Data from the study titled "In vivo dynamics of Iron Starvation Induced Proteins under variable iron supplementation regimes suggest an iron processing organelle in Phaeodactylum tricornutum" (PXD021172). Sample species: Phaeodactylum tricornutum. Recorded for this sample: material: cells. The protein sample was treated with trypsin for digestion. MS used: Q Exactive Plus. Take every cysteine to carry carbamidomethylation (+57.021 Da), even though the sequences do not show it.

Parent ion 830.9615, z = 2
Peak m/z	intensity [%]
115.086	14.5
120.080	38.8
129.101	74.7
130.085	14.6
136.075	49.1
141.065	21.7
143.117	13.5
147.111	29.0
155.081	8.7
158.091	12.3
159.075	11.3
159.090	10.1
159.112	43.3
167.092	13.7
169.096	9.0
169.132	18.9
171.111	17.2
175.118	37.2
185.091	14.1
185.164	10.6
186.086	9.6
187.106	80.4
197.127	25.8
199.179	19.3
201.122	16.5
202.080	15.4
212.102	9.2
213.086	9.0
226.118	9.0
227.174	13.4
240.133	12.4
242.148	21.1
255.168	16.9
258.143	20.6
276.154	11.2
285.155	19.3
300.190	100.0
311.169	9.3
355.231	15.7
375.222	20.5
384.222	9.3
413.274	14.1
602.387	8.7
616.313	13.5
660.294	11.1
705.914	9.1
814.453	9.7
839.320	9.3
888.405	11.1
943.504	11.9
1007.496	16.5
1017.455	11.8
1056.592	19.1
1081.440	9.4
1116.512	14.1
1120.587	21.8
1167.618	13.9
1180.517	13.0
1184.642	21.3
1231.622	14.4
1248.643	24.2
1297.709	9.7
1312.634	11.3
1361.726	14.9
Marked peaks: 129.101: y1-H2O, 130.085: y1-NH3, 147.111: y1, 159.112: a2, 169.096: b2-H2O, 187.106: b2, 258.143: y2-H2O, 276.154: y2, 300.190: b3, 355.231: int. LIQ, 375.222: y3, 413.274: b4, 602.387: y5, 616.313: y10-NH3²⁺, 943.504: y8-CH4SO, 1007.496: y8, 1056.592: y9-CH4SO, 1120.587: y9, 1184.642: y10-CH4SO, 1231.622: y10-NH3, 1248.643: y10, 1361.726: y11
Likeliest peptide: SVLIQLEEM[Oxidation]KVVEK
Probability correct: 0.99
Modified residues: oxidation on M9
Elemental formula: C73H129N17O24S
Calculated mass: 1659.9117 Da
Mass error: -2.0 ppm
Intensity explained: 48%
Bond coverage: 9 of 13
Protein's organism: Phaeodactylum tricornutum
Observed mass: 1659.908 Da